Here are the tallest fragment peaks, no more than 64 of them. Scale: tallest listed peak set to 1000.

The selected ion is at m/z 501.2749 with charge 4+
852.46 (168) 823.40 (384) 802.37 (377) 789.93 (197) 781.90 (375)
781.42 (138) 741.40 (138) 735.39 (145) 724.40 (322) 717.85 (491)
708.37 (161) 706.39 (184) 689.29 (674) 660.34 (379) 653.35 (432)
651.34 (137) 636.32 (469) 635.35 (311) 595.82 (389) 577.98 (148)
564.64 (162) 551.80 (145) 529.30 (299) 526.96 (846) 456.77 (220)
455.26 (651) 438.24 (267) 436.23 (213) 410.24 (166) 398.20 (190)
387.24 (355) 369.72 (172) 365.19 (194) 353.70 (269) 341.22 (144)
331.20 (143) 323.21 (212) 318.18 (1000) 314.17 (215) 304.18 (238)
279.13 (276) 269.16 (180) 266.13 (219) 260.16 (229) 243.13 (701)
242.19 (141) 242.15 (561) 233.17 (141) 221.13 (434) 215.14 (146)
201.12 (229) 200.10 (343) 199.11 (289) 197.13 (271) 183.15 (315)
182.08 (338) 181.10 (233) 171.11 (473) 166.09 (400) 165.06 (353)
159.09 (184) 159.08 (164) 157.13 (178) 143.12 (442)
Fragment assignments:
y_1 +Y 182.08
y_2 +P 279.13
y_5 +SNR 636.32
y_6 +V 735.39
y_10²⁺ 595.82
y_11²⁺ +E 660.34
y_12²⁺ +D 717.85
y_13²⁺ +K 781.90
b_2 +[+27.9949]-LG 199.11
y_9-NH3²⁺ 551.80
y_11-H2O²⁺ 651.34
b_2-H2O 181.10
a_2 171.11
Putative peptide: [+27.9949]-LGLKKDEADRIVSNRPY (likely)
Neutral mass: 2001.070 Da

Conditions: Organism of origin: Nitrospira moscoviensis. Experimental condition: strain: M-1; genome: NZ_CP011801.1; material: cells; medium: NOB mineral salts medium with nitrite; setting: membrane bioreactor, steady state; extract: membrane protein fraction (DDM solubilised). enzyme=chymotrypsin. Instrument for these spectra: Q Exactive.